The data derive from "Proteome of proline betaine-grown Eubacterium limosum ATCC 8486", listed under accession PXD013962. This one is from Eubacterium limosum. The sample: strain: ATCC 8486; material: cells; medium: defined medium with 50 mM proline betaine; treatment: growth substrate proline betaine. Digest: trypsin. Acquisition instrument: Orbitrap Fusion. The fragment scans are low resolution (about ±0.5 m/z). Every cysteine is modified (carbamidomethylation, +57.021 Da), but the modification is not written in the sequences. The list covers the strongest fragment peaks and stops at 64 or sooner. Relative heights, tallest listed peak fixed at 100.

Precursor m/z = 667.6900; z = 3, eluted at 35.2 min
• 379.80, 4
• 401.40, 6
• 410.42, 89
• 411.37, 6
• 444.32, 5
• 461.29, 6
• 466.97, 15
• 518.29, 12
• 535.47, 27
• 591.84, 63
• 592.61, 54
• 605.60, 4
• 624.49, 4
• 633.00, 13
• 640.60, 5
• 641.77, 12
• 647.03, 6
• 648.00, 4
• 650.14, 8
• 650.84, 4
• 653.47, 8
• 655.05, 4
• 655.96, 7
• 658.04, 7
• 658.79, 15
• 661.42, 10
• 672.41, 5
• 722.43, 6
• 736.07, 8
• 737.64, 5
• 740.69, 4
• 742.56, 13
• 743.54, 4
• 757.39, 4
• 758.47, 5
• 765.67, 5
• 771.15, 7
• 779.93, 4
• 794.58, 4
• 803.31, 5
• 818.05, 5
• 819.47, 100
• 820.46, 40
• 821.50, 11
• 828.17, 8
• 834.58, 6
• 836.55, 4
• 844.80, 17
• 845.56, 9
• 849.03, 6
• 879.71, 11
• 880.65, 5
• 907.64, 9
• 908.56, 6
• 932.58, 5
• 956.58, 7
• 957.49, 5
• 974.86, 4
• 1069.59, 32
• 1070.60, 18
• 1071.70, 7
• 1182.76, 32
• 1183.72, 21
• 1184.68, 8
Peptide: FAQPEVNLGIIPGFGGTQR (prob. 0.50); or FAQPEVNLGILPGFGGTQR (prob. 0.50)
The sequence fits with Ile and with Leu.
Explained peaks for the leading candidate:
  410.42 y8++
  461.29 y4+
  466.97 y9++
  518.29 y5+
  535.47 b10++
  591.84 b11++
  672.41 b6+
  722.43 y7+
  742.56 b14++
  819.47 y8+
  820.46 y8+ 13C
  828.17 y16++
  932.58 y9+
  956.58 b9+
  957.49 b9+ 13C
  1069.59 b10+
  1070.60 b10+ 13C
  1182.76 b11+
  1183.72 b11+ 13C